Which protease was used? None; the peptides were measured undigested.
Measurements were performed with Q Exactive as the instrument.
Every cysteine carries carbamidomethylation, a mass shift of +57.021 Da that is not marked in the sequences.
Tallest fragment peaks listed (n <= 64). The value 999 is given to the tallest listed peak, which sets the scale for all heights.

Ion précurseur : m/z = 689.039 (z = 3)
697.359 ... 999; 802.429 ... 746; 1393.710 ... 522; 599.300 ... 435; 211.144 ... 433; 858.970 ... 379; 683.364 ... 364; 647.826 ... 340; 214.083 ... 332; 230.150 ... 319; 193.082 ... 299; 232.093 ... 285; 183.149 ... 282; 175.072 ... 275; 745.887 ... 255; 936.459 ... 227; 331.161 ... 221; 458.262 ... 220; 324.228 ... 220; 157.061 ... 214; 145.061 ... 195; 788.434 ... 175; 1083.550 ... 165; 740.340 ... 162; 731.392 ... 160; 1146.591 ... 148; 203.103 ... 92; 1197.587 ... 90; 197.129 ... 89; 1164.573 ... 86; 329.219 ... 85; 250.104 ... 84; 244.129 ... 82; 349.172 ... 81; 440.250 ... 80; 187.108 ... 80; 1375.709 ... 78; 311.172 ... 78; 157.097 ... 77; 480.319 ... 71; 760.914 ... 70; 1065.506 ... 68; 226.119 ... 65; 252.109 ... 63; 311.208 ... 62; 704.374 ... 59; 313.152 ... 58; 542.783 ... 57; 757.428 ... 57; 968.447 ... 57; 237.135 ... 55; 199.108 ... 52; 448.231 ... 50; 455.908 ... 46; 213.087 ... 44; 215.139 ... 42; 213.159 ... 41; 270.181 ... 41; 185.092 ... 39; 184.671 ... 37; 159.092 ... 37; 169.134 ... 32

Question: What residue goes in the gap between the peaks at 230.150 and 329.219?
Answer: The residue mass of valine (V) is 99.068, which matches the gap of 99.069.

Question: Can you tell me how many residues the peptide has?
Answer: 19 residues long.

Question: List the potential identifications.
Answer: {"TKVEPYEVHNPVPLIVGSS": "almost certain, 99%"}

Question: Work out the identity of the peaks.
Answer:
y2: 193.082
y3: 250.104
y4: 349.172
b2: 230.150
b3: 329.219
b4: 458.262
b9: 1083.550
b10: 1197.587
b10^2: 599.300
b11^2: 647.826
b12: 1393.710
b12^2: 697.359
b13^2: 745.887
b14^2: 802.429
b15^2: 858.970
y2-18: 175.072
y3-18: 232.093
y4-18: 331.161
b3-18: 311.208
b4-18: 440.250
b12-18: 1375.709
precursor-17^3: 683.364
internal GS: 145.061
internal VG: 157.097
internal PV-28: 169.134
internal PL-28: 183.149
internal PV: 197.129
internal PL: 211.144
internal IV: 213.159
internal VGS-18: 226.119
internal VH: 237.135
internal VGS: 244.129
internal HN: 252.109
internal IVG: 270.181
internal NPV: 311.172
internal PLI: 324.228
internal VHNP: 448.231
internal PLIVG: 480.319
internal PYEVHN: 740.340

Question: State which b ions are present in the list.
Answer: b2, b3, b4, b9, b10, b11, b12, b13, b14 and b15.